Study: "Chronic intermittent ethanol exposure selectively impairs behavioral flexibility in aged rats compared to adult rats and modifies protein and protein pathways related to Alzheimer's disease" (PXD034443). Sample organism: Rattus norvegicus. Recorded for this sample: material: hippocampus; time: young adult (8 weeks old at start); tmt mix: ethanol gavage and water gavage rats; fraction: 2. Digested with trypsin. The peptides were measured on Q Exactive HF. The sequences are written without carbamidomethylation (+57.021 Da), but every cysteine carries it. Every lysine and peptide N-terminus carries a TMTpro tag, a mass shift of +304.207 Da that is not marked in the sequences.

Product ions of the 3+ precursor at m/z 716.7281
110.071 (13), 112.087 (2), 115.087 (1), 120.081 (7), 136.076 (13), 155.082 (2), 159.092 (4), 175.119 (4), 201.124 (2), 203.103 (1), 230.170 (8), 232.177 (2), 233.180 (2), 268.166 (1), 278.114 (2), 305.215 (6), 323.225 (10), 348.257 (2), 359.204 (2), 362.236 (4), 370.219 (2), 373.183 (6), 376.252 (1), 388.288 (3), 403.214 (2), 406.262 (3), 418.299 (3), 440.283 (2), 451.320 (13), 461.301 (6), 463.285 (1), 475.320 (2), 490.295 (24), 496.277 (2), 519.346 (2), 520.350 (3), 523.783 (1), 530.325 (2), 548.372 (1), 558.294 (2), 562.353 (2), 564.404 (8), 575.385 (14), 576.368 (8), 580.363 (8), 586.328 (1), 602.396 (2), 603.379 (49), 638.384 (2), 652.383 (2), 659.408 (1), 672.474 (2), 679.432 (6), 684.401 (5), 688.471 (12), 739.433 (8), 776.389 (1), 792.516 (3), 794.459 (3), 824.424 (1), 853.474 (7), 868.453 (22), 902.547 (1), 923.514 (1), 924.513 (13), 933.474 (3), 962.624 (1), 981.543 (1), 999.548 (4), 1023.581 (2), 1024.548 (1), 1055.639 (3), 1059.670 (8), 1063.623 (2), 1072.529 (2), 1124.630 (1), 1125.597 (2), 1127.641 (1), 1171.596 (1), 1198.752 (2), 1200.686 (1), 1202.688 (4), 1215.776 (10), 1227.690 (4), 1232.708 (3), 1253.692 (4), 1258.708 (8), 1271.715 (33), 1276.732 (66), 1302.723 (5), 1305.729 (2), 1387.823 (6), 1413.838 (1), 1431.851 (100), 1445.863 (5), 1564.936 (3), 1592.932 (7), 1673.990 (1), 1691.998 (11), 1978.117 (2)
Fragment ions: [(136.076, "imm(Y)"), (305.215, "tag ion"), (348.257, "a1+"), (376.252, "b1+"), (451.320, "y1+"), (463.285, "b2+"), (548.372, "a3+"), (562.353, "y2-H2O+"), (576.368, "b3+"), (580.363, "y2+"), (679.432, "y3+"), (739.433, "b4+"), (794.459, "y4+"), (853.474, "b5+"), (924.513, "b6+"), (1023.581, "b7+"), (1024.548, "y6+"), (1124.630, "b8+"), (1125.597, "y7+")]
Peptide candidates:
* ASLYNAVTTEDVEK, probability 0.90
Elemental formula: C82[13C]14H156N18[15N]4O32
Precursor error: +0.8 ppm
Matched intensity: 15%
Backbone bonds with an ion: 12 of 13
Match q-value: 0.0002
Observed mass: 2147.162 Da
Residues the ladder does not order: T9-E10